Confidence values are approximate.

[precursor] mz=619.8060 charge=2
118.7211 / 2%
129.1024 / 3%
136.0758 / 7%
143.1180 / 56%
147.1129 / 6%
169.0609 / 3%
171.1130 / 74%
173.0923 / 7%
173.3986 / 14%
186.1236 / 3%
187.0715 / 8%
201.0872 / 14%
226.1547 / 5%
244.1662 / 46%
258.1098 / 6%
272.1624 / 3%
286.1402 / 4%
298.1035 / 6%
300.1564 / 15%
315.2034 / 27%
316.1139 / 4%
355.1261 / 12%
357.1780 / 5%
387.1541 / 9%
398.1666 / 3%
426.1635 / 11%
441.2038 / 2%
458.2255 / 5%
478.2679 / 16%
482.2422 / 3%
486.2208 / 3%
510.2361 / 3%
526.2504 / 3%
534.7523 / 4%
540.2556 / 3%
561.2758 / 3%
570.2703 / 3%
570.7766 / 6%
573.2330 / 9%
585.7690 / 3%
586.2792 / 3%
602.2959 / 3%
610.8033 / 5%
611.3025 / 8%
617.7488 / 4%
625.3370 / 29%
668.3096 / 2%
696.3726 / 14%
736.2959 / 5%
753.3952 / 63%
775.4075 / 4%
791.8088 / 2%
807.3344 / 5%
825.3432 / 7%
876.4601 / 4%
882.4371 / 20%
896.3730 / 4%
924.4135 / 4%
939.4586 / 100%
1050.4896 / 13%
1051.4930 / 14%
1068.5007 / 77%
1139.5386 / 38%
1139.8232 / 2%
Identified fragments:
mz,ion
147.1129,y1
244.1662,y2
315.2034,y3
478.2679,y4
625.3370,y5
696.3726,y6
753.3952,y7
882.4371,y8
939.4586,y9
1068.5007,y10
534.7523,y10²⁺
1139.5386,y11
570.2703,y11²⁺
171.1130,b2
300.1564,b3
357.1780,b4
486.2208,b5
924.4135,b9
129.1024,y1-H2O
226.1547,y2-H2O
1050.4896,y10-H2O
143.1180,a2
272.1624,a3
458.2255,a5
610.8033,prec-H2O²⁺
169.0609,internal EG-H2O
173.0923,internal AE-CO
187.0715,internal EG
201.0872,internal AE
258.1098,internal AEG
298.1035,internal EGE-H2O
316.1139,internal EGE
387.1541,internal AEGE
136.0758,imm. Y
1051.4930,y10-H2O 13C
First choice: VAEGEGAFYAPK, probability 0.99
Mods: none | Calculated monoisotopic mass: 1237.5979 Da | Intensity explained: 83% | Taxon: Ferrimicrobium acidiphilum | Termini: one end was not made by the enzyme | Residues the ladder does not order: none

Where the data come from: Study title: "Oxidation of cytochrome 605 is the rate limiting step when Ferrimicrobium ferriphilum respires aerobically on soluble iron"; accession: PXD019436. organism=Ferrimicrobium acidiphilum DSM 19497. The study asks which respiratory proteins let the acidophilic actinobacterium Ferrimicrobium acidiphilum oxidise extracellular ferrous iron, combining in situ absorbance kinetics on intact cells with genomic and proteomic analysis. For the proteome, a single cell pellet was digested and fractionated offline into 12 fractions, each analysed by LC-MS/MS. Sample conditions: run type: fraction series; strain: DSM 19497; material: cells; fraction: basic reverse phase fraction 05. Enzyme used for proteolysis: trypsin. The peptide ions were fragmented by HCD; the mass spectrometer was Orbitrap Fusion.